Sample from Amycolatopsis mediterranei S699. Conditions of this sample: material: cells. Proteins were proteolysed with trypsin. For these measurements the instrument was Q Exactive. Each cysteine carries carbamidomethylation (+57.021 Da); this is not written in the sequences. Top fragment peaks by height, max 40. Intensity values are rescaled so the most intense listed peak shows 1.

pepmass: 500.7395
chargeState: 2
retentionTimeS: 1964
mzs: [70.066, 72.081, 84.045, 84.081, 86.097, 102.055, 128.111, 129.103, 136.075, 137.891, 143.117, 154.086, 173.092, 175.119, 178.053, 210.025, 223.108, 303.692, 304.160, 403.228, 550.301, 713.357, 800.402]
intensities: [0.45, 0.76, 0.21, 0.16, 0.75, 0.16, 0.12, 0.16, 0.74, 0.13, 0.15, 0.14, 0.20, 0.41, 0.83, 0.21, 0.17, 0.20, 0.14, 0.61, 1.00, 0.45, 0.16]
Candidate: EASYFVER (prob. 99%)
Molecular formula: C45H65N11O15; Intensity explained: 58%; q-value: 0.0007; Protein: Anion-transporting ATPase (RAM_45415, A0A9R0UE75); Taxon: Amycolatopsis mediterranei
Explained peaks: 175.12 is y1; 304.16 is y2; 403.23 is y3; 550.30 is y4; 713.36 is y5; 800.40 is y6; 102.06 is a1; 173.09 is a2; 72.08 is immonium V; 84.05 is immonium E-18; 136.08 is immonium Y